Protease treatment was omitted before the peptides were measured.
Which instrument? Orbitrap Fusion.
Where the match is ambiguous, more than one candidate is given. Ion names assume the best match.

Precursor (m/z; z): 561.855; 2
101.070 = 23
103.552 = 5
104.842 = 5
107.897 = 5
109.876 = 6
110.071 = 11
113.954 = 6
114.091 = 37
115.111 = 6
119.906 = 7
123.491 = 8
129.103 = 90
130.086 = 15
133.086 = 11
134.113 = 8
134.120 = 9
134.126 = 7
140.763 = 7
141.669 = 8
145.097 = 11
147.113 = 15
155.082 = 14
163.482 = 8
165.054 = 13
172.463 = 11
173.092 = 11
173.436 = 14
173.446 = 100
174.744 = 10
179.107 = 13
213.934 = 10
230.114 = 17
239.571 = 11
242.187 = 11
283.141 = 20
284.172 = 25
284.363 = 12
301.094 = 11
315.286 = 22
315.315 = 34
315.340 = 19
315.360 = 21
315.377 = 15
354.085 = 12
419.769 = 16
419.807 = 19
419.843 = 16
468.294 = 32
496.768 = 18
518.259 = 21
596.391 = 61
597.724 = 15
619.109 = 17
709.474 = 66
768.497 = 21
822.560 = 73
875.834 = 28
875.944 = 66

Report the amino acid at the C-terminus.
It is lysine (K).

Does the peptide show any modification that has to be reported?
Nope.

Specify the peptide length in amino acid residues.
A total of 10 residues.

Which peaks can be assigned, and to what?
101.070 → Q immonium
110.071 → H immonium
129.103 → y1-18
130.086 → y1-17
145.097 → a2
147.113 → y1
155.082 → b2-18
173.092 → b2
283.141 → b3-18
284.172 → y2
468.294 → y4
596.391 → y5
709.474 → y6
768.497 → b7
822.560 → y7

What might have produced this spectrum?
ATQLLKLAHK [high]

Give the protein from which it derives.
Large ribosomal subunit protein eL8 (RPL7A, P62424), residues 92 to 101.

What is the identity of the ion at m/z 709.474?
What appears at m/z 709.474 is y6, namely the last 6 residues (LKLAHK), charge 1+.